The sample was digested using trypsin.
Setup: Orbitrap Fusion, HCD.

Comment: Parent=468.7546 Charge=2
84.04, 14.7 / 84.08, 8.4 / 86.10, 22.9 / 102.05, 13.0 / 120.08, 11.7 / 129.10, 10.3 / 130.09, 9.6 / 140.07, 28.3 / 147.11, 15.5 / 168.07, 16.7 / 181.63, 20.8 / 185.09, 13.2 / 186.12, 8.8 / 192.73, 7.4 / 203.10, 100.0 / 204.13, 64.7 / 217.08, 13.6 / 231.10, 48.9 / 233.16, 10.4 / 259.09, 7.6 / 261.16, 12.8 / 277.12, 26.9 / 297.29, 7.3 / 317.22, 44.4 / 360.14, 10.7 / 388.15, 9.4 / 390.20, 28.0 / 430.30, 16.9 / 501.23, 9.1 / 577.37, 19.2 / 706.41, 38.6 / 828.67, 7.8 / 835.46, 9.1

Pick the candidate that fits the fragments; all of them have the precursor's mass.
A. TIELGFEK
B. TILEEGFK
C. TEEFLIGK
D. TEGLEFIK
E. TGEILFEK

C, namely TEEFLIGK. Matched b and y ions: 2 for A, 2 for B, 9 for C, 4 for D and 2 for E.

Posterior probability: 0.99
Fragment annotation:
* 147.11 = y1
* 204.13 = y2
* 317.22 = y3
* 430.30 = y4
* 577.37 = y5
* 706.41 = y6
* 835.46 = y7
* 231.10 = b2
* 360.14 = b3
* 129.10 = y1-H2O
* 130.09 = y1-NH3
* 186.12 = y2-H2O
* 203.10 = a2
* 233.16 = int. FL-CO
* 259.09 = int. EE
* 261.16 = int. FL
* 277.12 = int. EF
* 390.20 = int. EFL
* 84.04 = immonium E-H2O
* 84.08 = immonium K-NH3
* 86.10 = immonium L/I
* 102.05 = immonium E
* 120.08 = immonium F